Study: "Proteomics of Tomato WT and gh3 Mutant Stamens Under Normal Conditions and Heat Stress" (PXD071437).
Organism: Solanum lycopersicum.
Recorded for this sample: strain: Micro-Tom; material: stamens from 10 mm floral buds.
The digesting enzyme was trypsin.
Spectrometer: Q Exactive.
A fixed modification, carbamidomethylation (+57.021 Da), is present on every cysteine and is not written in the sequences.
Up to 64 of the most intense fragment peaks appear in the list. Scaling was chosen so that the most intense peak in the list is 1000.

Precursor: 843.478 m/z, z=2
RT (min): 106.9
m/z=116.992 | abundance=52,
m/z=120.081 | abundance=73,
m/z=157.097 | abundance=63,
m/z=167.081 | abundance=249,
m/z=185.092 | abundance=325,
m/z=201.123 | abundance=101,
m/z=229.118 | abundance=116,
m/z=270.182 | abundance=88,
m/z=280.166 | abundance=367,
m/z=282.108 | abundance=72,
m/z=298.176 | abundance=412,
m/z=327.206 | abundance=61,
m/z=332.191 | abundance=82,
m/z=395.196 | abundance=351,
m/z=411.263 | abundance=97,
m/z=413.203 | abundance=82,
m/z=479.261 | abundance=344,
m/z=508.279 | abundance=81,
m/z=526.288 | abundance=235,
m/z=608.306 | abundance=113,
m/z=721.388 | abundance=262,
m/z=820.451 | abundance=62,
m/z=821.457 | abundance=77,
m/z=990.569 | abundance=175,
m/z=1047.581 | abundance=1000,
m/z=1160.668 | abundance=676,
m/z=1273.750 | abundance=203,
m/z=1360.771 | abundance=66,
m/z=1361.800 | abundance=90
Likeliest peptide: IDPSILGGLVIEFGQK
ID confidence: confident
Alternative assignments: none close
Modified residues: none
Theoretical neutral mass: 1684.9400 Da
Bonds covered: 11 of 15
Protein match: ATP synthase subunit O, mitochondrial (LOC101244808, A0A3Q7EIY6)
Precursor neutral mass: 1684.941 Da
Residues whose order the peaks leave open: I1-D2, G8-L9, G14-K16
Assigned peaks:
y3 332.191
y4 479.261
y5 608.306
y6 721.388
y7 820.451
y9 990.569
y10 1047.581
y11 1160.668
y12 1273.750
y13 1360.771
b2 229.118
b4 413.203
b5 526.288
b4-H2O 395.196
b5-H2O 508.279
a2 201.123
a3 298.176
int. PS-CO 157.097
int. PS-H2O 167.081
int. PS 185.092
int. GLV 270.182
int. PSIL 411.263
imm(F) 120.081